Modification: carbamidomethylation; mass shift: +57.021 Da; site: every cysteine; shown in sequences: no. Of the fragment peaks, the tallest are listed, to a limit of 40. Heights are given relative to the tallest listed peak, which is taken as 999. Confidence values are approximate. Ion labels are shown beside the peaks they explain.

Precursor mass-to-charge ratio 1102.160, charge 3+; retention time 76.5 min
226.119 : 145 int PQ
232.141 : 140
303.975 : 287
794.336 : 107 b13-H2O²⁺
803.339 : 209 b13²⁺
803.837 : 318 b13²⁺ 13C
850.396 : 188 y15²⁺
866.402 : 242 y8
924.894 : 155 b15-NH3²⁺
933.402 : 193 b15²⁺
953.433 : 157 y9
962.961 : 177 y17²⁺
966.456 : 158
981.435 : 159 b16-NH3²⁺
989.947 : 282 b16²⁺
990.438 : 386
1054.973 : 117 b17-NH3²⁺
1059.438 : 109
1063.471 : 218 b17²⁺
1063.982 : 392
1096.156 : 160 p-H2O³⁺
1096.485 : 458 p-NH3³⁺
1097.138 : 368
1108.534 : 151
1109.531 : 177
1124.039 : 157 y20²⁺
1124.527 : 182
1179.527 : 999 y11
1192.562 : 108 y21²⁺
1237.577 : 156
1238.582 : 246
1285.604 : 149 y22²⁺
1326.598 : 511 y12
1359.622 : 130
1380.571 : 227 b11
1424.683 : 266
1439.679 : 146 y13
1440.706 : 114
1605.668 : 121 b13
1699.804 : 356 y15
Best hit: EAEEEFWHGQHPQPYIFPESPGGTSYER, fairly high, 90%
Cleavages seen: 10 of 27 | Source protein: NADH dehydrogenase [ubiquinone] 1 beta subcomplex subunit 9 (NDUFB9, Q02369) | Protein's organism: Bos taurus | Observed mass: 3303.458 Da

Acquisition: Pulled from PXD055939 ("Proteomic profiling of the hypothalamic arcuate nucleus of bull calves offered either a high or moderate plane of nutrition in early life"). Derived from Bos taurus. Experimental condition: material: hypothalamic arcuate nucleus. Peptides were generated by digestion with trypsin. Setup: Q Exactive HF, HCD.